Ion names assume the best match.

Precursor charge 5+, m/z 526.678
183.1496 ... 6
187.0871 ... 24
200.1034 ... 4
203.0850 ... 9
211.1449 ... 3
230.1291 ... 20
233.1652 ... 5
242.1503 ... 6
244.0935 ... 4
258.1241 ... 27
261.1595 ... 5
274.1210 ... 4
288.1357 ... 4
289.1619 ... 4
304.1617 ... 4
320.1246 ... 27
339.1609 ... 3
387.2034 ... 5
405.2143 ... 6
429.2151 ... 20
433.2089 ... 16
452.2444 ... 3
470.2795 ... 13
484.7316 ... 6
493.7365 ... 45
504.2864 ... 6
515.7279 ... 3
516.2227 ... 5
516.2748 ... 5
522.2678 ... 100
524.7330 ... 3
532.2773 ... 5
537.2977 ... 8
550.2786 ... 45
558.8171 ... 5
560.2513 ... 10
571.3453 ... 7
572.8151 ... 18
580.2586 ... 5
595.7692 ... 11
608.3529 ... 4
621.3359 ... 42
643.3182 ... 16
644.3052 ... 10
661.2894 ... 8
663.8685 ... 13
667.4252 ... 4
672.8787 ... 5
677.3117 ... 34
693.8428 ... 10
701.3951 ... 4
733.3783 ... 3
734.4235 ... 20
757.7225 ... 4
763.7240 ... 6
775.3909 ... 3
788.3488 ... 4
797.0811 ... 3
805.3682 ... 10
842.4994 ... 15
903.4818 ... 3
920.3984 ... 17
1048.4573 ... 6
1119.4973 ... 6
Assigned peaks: 289.1619 y3+; 644.3052 y6+; 429.2151 y8++; 493.7365 y9++; 550.2786 y10++; 643.3182 y11++; 693.8428 y12++; 763.7240 y21+++; 242.1503 b3+; 667.4252 b7+; 537.2977 b11++; 572.8151 b12++; 672.8787 b14++; 484.7316 y9-H2O++; 663.8685 b14-H2O++; 244.0935 internal-DGA; 387.2034 internal-VTW
Match: LGAVAVRPHDGAVTWLEGRPEEGGR
ID confidence: 99%
PTMs: none; Formula: C114H181N37O35; Bonds covered: 12 of 24; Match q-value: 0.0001; Protein match: Peptidase S9 prolyl oligopeptidase catalytic domain-containing protein (CHLRE_10g423300v5, A0A2K3D9C0); Position in protein: 42-66; Species: Chlamydomonas reinhardtii
Probable co-eluting peptide: GDFLVPSYR, charge 2, m/z 527.27; its peaks: 320.1246 b3+; 433.2089 b4+; 522.2678 y4+; 532.2773 b5+; 621.3359 y5+; 734.4235 y6+

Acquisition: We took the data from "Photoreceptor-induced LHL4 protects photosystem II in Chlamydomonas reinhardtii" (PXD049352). Sample organism: Chlamydomonas reinhardtii. For digestion, trypsin was used. Spectra from Orbitrap Exploris 480.